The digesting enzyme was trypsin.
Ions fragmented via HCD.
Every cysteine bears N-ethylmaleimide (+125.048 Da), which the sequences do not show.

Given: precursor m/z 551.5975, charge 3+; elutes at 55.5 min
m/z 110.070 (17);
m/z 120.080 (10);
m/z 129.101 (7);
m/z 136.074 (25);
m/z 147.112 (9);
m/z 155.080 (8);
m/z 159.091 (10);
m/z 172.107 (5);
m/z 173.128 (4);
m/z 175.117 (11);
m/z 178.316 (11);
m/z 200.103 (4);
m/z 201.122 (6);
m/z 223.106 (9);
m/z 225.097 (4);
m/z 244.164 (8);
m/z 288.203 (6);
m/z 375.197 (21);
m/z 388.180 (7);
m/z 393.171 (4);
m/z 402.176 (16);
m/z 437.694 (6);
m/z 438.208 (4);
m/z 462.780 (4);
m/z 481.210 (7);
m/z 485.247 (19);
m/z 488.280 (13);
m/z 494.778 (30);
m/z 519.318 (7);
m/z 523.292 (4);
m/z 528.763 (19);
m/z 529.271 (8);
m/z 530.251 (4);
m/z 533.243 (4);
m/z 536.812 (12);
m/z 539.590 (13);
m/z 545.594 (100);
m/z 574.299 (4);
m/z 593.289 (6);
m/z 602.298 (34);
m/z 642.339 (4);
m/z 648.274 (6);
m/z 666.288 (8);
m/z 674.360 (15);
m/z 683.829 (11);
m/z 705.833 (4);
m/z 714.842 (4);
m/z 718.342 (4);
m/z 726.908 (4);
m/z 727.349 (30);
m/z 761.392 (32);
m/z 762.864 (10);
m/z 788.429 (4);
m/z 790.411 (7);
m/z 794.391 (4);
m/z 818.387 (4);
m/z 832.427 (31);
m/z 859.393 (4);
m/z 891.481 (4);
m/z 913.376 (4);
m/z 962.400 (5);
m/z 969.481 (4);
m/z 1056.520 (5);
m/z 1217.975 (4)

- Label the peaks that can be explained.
  545.59 -> prec-H2O+++ | 602.30 -> y_10++ | 761.39 -> y_6 | 832.43 -> y_7 | 727.35 -> y_12++ | 136.07 -> immonium Y | 375.20 -> y_3 | 485.25 -> y_8++ | 528.76 -> y_9++ | 110.07 -> immonium H | 402.18 -> b_7-H2O++ | 674.36 -> y_5 | 488.28 -> y_4 | 175.12 -> y_1 | 683.83 -> y_11++ | 762.86 -> y_13++ | 159.09 -> immonium W | 120.08 -> immonium F | 666.29 -> b_6-H2O | 481.21 -> b_9-H2O++ | 593.29 -> y_10-H2O++ | 437.69 -> b_8-H2O++ | 1056.52 -> y_9 | 172.11 -> a_2 | 962.40 -> b_9-NH3 | 969.48 -> y_8 | 225.10 -> int SH | 200.10 -> b_2 | 718.34 -> y_12-H2O++

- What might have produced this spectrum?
  QASYFSHASWLAER
Reliability: high, 99%
Alternatives: nothing close

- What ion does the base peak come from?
  m/z 545.594 is labelled prec-H2O+++, which refers to the whole peptide after loss of water.

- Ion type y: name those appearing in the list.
  y1, y3, y4, y5, y6, y7, y8, y9, y10, y11, y12 and y13.